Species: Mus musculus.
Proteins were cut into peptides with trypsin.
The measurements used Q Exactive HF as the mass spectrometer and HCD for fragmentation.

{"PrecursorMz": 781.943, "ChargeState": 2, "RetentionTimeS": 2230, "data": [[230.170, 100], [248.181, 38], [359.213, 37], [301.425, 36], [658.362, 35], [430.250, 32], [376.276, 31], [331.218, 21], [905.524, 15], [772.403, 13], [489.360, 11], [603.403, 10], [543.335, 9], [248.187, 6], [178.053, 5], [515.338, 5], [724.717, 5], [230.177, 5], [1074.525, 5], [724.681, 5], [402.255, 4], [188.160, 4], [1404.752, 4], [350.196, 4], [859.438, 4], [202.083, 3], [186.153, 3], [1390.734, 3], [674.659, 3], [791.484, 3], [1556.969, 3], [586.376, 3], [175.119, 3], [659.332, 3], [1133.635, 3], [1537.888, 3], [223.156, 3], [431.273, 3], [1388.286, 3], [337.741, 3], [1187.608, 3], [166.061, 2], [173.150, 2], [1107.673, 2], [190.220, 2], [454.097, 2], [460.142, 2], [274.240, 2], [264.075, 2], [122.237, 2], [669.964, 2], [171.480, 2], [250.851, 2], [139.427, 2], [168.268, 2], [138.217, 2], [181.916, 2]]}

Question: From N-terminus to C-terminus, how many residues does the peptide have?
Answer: Peptide length = 10 residues.

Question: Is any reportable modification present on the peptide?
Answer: Yes. Reportable: a TMT 6/10/11-plex tag on the N-terminus and a TMT 6/10/11-plex tag on K10.

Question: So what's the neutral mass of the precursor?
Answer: Multiplying (m/z − 1.00728) by 2 gives a neutral mass of 1561.871 Da.

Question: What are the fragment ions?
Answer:
- 376.28: y1+
- 489.36: y2+
- 603.40: y3+
- 791.48: y5+
- 905.52: y6+
- 1133.64: y8+
- 359.21: b1+
- 430.25: b2+
- 543.34: b3+
- 658.36: b4+
- 772.40: b5+
- 859.44: b6+
- 1074.53: b8+
- 1187.61: b9+
- 586.38: y3-NH3+
- 331.22: a1+
- 402.26: a2+
- 515.34: a3+
- 202.08: int. NS
- 230.17: whole tag

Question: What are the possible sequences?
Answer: (tmt)-EALDNSTNLK(tmt)
Confidence in the match: near certain, 99%

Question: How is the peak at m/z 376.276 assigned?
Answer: m/z 376.276, ion y1+, the last residue (K), charge 1+.

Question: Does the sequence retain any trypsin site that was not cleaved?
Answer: No missed sites.

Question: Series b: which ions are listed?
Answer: b1, b2, b3, b4, b5, b6, b8 and b9.